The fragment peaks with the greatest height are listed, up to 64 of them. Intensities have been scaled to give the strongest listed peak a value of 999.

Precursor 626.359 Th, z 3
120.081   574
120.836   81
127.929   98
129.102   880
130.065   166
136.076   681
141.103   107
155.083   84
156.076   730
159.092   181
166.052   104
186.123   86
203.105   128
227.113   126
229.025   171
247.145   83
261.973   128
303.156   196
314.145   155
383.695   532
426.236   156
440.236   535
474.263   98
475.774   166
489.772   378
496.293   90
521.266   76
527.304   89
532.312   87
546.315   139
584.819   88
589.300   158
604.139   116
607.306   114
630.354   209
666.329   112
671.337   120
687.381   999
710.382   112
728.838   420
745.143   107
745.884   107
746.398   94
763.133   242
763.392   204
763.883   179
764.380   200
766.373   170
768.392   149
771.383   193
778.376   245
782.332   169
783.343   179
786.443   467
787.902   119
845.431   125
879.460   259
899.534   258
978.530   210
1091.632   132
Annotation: y6 (630.354) | y7 (687.381) | y8 (786.443) | y9 (899.534) | b6 (766.373) | b6++ (383.695) | b7 (879.460) | b7++ (440.236) | b8 (978.530) | b8++ (489.772) | b9 (1091.632) | b9++ (546.315)
Candidates, best first:
1. KSQIH[+57.0215]DIVLVGGSTRIP: 0.20
2. KSQIHD[+57.0215]IVLVGGSTRIP: 0.10
3. something else: 0.70
Positional isomers that this scan does not fully resolve.

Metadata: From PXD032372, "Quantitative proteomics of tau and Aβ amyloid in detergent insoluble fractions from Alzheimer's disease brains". This one is from Homo sapiens. The sample: material: frontal cortex; clinical group: Alzheimer's disease. Peptides were produced with Lys-N as the protease. Fragmentation by HCD; spectra measured on Orbitrap Eclipse.